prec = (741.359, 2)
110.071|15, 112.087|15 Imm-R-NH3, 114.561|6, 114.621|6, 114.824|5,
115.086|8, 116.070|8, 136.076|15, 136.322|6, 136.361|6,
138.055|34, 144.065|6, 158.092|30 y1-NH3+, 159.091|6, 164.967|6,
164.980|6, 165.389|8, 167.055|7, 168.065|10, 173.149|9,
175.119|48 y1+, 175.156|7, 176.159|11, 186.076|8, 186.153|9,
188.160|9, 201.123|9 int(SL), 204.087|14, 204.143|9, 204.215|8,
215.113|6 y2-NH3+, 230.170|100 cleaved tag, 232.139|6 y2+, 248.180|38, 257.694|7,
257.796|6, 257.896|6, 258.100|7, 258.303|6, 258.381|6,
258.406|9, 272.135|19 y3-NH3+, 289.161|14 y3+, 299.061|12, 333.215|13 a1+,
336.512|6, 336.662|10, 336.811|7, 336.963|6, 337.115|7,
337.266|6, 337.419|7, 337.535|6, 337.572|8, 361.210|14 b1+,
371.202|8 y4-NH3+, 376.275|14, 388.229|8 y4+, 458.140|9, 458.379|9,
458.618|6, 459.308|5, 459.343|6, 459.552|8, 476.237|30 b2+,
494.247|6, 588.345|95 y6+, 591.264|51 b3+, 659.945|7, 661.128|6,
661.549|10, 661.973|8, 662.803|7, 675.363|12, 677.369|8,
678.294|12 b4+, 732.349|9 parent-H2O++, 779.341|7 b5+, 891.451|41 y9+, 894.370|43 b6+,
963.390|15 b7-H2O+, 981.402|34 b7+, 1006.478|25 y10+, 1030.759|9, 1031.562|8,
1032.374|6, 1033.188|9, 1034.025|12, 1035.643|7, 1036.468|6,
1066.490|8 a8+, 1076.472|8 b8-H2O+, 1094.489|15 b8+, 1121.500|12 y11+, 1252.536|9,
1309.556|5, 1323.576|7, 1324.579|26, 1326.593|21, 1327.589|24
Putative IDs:
- (tmt)-MDDSTN(deam)SLVGGR [99%]
Modified residues: a TMT 6/10/11-plex tag on the N-terminus and deamidation on N6 | Chemical formula: C56[13C]4H101N16[15N]O24S | Matched intensity: 51% | Cleavages seen: 11 of 11 | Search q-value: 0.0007 | Source protein: Starch-binding domain-containing protein 1 (Stbd1, Q8C7E7) | Location: 217-228 | Species: Mus musculus

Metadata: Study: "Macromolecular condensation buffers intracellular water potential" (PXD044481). Species of origin: Mus musculus. Conditions of this sample: material: primary lung fibroblasts; tmt channels: control, hypoosmotic, hyperosmotic, low temperature, high temperature (duplicates) mixed in one run. The protease used was trypsin. The spectra come from Q Exactive, and fragmentation was by HCD.